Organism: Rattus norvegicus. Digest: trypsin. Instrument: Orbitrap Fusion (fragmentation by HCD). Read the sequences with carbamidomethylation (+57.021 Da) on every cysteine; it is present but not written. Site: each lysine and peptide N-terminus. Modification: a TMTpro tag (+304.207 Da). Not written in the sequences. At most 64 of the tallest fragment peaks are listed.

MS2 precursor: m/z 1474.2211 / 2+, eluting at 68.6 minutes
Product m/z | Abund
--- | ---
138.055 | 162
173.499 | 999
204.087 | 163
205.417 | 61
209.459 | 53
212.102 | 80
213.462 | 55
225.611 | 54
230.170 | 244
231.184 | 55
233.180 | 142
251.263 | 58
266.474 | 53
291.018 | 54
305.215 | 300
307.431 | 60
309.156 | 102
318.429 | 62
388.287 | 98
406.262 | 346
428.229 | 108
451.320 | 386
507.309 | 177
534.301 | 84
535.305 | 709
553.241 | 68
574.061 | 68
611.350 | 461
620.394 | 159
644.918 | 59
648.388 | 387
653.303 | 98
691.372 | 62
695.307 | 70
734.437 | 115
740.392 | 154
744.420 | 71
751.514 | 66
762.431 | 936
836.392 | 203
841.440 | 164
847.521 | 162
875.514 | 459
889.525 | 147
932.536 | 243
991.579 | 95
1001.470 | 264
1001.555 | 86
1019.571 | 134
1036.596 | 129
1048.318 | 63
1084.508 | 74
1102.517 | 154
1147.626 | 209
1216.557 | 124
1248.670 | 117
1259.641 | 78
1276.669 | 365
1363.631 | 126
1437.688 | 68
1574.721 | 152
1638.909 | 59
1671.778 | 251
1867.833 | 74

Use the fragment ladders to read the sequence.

The neutral mass is 2946.428 Da for the 2+ precursor at m/z 1474.2211.

For the y series, read from the C-terminus and start from water plus a proton (19.018):
y1 451.320: +432.302 = K(+304.21)
y2 611.350: +160.030 = C(+57.02)
y3 740.392: +129.042 = E
y4 841.440: +101.048 = T
y5 1001.470: +160.030 = C(+57.02)
y6 1102.517: +101.047 = T
y7 1216.557: +114.040 = N
y8 1363.631: +147.074 = F
y10 1574.721: +211.090 = a gap that could be N + P
y11 1671.778: +97.057 = P
MH+ minus the last y ion: 1275.66 = an unread stretch

b series, N-terminal end first, starting from the mass of a proton (1.007):
b1 406.262: +405.255 = T with the terminal +304.21
b2 535.305: +129.043 = E
b3 648.388: +113.083 = L/I
b4 762.431: +114.043 = N
b5 875.514: +113.083 = L/I
b6 932.536: +57.022 = G
b7 1019.571: +87.035 = S
b8 1147.626: +128.055 = Q
b9 1276.669: +129.043 = E

From these steps alone: TELNLGSQEP[211.090 Da]FNTCTECK. Mass does not tell L from I, so L stands for either.

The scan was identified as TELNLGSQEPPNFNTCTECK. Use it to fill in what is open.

Gap 211.090 -> PN (211.096)
Calculated mass 2946.435 Da; observed 2946.428 Da.

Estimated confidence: 99%
Annotation: {"int(PN)": 212.10, "intact tag": 305.22, "int(PPN)": 309.16, "b1": 406.26, "y1": 451.32, "a2": 507.31, "b2": 535.31, "y2": 611.35, "a3": 620.39, "b3": 648.39, "a4": 734.44, "y3": 740.39, "b4-H2O": 744.42, "b4": 762.43, "y11²⁺": 836.39, "y4": 841.44, "a5": 847.52, "b5": 875.51, "b6": 932.54, "a7": 991.58, "y5": 1001.47, "b7-H2O": 1001.56, "b7": 1019.57, "y6-H2O": 1084.51, "y6": 1102.52, "b8": 1147.63, "y7": 1216.56, "a9": 1248.67, "b9-NH3": 1259.64, "b9": 1276.67, "y8": 1363.63, "y10": 1574.72, "y11": 1671.78}